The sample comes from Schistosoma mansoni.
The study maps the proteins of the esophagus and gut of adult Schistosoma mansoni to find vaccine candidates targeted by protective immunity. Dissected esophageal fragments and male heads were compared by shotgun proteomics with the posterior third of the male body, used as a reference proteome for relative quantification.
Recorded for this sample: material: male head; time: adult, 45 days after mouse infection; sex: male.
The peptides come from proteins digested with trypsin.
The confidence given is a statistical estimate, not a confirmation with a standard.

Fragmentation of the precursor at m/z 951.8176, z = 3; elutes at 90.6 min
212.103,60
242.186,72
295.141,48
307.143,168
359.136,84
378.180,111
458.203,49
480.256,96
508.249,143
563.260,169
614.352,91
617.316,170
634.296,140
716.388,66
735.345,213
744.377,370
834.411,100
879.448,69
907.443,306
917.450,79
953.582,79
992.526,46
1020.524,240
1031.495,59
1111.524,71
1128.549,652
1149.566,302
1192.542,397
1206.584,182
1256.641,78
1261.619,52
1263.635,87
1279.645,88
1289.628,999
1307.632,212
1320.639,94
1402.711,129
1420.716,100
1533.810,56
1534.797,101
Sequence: ALADHHVYLEGTLLKPNM[Oxidation]VTAGQAC[Carbamidomethyl]K
Confidence: very strong, 99%
Modified residues: oxidation on M18 and carbamidomethylation on C25 | Elemental formula: C124H201N35O38S2 | Theoretical neutral mass: 2852.4313 Da | Precursor mass error: -0.1 ppm | Intensity explained: 88% | Bond coverage: 16 of 25 | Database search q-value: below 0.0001 | Residues the ladder does not order: A1-H5, H6-V7, P16-M18, G22-Q23, C25-K26
Assignments: y2 at 307.143, y3 at 378.180, y5 at 563.260, y6 at 634.296, y7 at 735.345, y8 at 834.411, y11 at 1192.542, y12 at 1320.639, b5 at 508.249, b7 at 744.377, b8 at 907.443, b9 at 1020.524, b10 at 1149.566, b11 at 1206.584, b12 at 1307.632, b13 at 1420.716, b14 at 1533.810, y9-CH4SO at 917.450, y10-CH4SO at 1031.495, y11-CH4SO at 1128.549, y12-CH4SO at 1256.641, b12-H2O at 1289.628, b13-H2O at 1402.711, a5 at 480.256, a8 at 879.448, a9 at 992.526, a12 at 1279.645, internal-PN at 212.103, internal-LK at 242.186, internal-PNM[Oxidation] at 359.136, internal-PNM[Oxidation]V at 458.203